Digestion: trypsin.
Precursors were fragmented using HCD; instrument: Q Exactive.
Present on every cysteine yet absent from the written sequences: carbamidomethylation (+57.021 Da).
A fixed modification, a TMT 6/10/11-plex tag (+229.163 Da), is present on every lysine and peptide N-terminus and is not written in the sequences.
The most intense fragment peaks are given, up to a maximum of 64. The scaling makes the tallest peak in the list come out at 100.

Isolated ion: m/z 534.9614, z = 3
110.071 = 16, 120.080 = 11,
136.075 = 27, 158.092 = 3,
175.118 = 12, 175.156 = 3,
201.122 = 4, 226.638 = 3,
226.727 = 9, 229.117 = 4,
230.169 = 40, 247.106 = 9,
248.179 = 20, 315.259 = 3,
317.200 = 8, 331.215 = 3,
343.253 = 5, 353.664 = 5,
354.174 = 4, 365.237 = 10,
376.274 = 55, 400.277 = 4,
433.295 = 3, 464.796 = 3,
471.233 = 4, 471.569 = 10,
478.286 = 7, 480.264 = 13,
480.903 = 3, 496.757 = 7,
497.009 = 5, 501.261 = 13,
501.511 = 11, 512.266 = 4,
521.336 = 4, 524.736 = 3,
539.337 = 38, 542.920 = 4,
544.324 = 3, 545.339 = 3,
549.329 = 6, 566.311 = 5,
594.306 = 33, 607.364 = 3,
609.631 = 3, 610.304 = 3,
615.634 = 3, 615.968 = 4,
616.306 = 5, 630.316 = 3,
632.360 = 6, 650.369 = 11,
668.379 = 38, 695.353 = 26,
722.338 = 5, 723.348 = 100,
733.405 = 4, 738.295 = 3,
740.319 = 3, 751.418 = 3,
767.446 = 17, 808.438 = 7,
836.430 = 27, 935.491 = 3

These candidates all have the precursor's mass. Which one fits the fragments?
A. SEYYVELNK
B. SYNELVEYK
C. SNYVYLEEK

B, that is, SYNELVEYK.

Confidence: confident, 99%
Ions assigned: 136.075 [Y immonium] | 201.122 [int(VE-CO)] | 229.117 [int(VE)] | 230.169 [intact tag] | 317.200 [b1] | 376.274 [y1] | 480.264 [b2] | 539.337 [y2] | 566.311 [a3] | 594.306 [b3] | 650.369 [y3-H2O] | 668.379 [y3] | 695.353 [a4] | 723.348 [b4] | 767.446 [y4] | 808.438 [a5] | 836.430 [b5] | 935.491 [b6]